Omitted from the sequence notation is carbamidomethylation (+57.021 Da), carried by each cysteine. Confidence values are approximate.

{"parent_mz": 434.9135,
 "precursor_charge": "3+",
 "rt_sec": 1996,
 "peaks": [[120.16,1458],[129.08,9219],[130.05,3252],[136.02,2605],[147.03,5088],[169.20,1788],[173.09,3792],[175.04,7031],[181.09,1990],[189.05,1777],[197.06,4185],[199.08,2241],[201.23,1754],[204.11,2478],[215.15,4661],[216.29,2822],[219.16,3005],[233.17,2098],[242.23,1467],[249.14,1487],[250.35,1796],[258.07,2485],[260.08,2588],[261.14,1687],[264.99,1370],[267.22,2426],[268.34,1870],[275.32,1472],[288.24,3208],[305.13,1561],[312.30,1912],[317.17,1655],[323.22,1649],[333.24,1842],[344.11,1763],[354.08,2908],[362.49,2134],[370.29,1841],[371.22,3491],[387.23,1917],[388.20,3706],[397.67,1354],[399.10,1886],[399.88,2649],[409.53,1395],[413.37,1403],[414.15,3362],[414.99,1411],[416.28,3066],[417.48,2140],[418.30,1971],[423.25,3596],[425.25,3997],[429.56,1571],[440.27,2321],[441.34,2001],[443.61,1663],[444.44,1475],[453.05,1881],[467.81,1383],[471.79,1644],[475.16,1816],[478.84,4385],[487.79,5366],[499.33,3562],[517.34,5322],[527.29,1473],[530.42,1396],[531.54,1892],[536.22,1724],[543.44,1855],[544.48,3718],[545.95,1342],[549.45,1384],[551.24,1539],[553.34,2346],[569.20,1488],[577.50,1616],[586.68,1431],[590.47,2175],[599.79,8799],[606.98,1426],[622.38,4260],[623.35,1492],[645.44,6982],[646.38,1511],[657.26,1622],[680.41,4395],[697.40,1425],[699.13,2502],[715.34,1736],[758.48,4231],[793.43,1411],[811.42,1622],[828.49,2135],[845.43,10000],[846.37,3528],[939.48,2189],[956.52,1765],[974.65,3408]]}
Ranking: {"SQIESIKEQLK": "99%"}
Calculated monoisotopic mass: 1301.7191 Da | Share of listed intensity explained: 29% | Measured neutral mass: 1301.719 Da
Ions assigned: 129.08: y1-18, 147.03: y1, 199.08: b2-17, 242.23: y2-18, 260.08: y2, 323.22: y5^2+, 370.29: y3-18, 388.20: y3, 423.25: y7^2+, 487.79: y8^2+, 517.34: y4, 544.48: y9^2+, 645.44: y5, 646.38: y5 13C, 758.48: y6, 845.43: y7, 846.37: y7 13C, 974.65: y8

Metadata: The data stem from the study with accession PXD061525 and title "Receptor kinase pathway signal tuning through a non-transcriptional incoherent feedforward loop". Species sampled: Arabidopsis thaliana. Conditions of this sample: treatment: CLE45 peptide; material: roots; dose: 20 nM; time: 3 h treatment; extract: anti-GFP immunoprecipitate, gel lane 15-250 kDa. The proteins underwent trypsin digestion. The data come from Orbitrap Fusion. Fragment masses are of low resolution, good to about 0.5 m/z.